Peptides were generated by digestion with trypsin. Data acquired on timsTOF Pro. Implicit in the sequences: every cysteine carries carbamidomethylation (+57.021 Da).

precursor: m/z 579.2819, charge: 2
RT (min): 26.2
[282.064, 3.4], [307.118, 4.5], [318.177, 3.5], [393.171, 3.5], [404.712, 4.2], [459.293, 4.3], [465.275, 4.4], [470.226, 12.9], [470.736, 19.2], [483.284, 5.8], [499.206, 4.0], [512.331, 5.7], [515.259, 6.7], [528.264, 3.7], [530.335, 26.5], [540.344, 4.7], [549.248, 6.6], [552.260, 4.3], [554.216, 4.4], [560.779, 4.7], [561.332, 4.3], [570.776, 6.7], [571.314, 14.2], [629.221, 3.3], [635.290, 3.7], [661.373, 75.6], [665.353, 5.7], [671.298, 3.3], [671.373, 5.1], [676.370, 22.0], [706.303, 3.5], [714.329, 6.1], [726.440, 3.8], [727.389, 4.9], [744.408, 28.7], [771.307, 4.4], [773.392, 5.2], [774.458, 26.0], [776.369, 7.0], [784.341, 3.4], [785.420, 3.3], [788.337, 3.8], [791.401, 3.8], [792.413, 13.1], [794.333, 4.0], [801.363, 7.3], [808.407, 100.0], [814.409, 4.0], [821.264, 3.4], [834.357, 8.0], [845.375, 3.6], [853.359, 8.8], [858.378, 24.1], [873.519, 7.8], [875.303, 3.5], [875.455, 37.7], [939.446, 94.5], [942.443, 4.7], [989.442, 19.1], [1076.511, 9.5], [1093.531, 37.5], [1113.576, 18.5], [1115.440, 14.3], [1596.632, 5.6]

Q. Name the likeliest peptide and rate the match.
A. AFMM[Oxidation]MAAQIK
Estimated probability: 0.95

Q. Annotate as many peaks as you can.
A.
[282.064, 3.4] ?, [307.118, 4.5] ?, [318.177, 3.5] ?, [393.171, 3.5] ?, [404.712, 4.2] y7^2+, [459.293, 4.3] y4, [465.275, 4.4] ?, [470.226, 12.9] y8^2+, [470.736, 19.2] ?, [483.284, 5.8] ?, [499.206, 4.0] ?, [512.331, 5.7] ?, [515.259, 6.7] ?, [528.264, 3.7] ?, [530.335, 26.5] y5, [540.344, 4.7] ?, [549.248, 6.6] ?, [552.260, 4.3] ?, [554.216, 4.4] ?, [560.779, 4.7] ?, [561.332, 4.3] ?, [570.776, 6.7] parent-17^2+, [571.314, 14.2] ?, [629.221, 3.3] ?, [635.290, 3.7] ?, [661.373, 75.6] y6, [665.353, 5.7] ?, [671.298, 3.3] ?, [671.373, 5.1] ?, [676.370, 22.0] ?, [706.303, 3.5] b7-64, [714.329, 6.1] ?, [726.440, 3.8] ?, [727.389, 4.9] ?, [744.408, 28.7] y7-64, [771.307, 4.4] ?, [773.392, 5.2] ?, [774.458, 26.0] ?, [776.369, 7.0] ?, [784.341, 3.4] ?, [785.420, 3.3] ?, [788.337, 3.8] ?, [791.401, 3.8] ?, [792.413, 13.1] ?, [794.333, 4.0] ?, [801.363, 7.3] ?, [808.407, 100.0] y7, [814.409, 4.0] ?, [821.264, 3.4] ?, [834.357, 8.0] ?, [845.375, 3.6] ?, [853.359, 8.8] ?, [858.378, 24.1] ?, [873.519, 7.8] ?, [875.303, 3.5] ?, [875.455, 37.7] y8-64, [939.446, 94.5] y8, [942.443, 4.7] ?, [989.442, 19.1] ?, [1076.511, 9.5] ?, [1093.531, 37.5] ?, [1113.576, 18.5] ?, [1115.440, 14.3] ?, [1596.632, 5.6] ?

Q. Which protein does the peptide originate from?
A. Ras GTP-binding protein YPT1 (AM587_10017459, W2MVW7), residues 161 to 170; the same sequence is also encoded elsewhere (other genes: 1).